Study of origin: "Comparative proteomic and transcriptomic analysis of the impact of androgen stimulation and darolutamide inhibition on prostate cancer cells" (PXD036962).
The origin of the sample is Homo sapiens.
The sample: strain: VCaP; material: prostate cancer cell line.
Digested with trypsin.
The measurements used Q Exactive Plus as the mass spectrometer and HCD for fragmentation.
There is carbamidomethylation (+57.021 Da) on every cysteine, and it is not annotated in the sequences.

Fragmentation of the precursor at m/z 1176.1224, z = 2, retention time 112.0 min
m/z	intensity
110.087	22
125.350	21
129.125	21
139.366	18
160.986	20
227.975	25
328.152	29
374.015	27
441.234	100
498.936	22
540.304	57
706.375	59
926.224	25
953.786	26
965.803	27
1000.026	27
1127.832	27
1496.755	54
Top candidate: (fo)-LGEIVTTIPTIGFNVETVEYK - 40%
Fragment assignments: b3 (328.152), b4 (441.234), b5 (540.304), y13 (1496.755)